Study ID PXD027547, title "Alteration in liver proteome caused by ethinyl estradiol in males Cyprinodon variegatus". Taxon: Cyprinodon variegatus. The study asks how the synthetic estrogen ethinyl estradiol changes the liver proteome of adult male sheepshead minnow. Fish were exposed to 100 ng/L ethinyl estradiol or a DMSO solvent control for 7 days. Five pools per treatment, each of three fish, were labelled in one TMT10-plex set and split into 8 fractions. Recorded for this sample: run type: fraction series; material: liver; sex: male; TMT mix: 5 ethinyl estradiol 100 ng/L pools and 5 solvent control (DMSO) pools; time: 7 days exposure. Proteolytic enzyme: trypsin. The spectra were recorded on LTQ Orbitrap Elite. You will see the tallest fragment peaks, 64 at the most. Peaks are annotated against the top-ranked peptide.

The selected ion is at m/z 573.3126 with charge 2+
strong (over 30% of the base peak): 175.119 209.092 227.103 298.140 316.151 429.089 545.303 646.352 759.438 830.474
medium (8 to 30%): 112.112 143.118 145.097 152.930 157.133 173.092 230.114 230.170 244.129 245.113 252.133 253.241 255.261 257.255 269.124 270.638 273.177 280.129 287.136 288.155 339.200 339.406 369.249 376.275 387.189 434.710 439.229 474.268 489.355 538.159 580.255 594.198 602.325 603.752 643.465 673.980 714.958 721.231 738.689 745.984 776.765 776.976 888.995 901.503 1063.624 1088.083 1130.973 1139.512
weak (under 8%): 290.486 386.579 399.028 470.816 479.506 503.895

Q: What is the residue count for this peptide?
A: Its length is 11 residues.

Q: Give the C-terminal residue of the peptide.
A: Arginine, i.e. R.

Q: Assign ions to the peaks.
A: 175.119 = y(1) +R, 474.268 = y(4) +GLE, 545.303 = y(5) +A, 646.352 = y(6) +T, 759.438 = y(7) +L, 830.474 = y(8) +A, 901.503 = y(9) +A, 245.113 = b(2) +(+42.01)-TT, 316.151 = b(3) +A, 387.189 = b(4) +A, 287.136 = y(2)-NH3, 227.103 = b(2)-H2O, 298.140 = b(3)-H2O, 288.155 = a(3), 145.097 = internal TA-CO, 173.092 = internal TA, 230.114 = internal TAG, 244.129 = internal TAA

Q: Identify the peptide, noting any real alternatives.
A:
1. (+42.01)-TTAALTAGLER - 0.99

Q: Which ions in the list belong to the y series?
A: y1, y4, y5, y6, y7, y8 and y9.

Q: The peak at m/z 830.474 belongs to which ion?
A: The peak at m/z 830.474 is the ion y(8), which here means the last 8 residues (ALTAGLER), charge 1+.

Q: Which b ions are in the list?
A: b2, b3 and b4.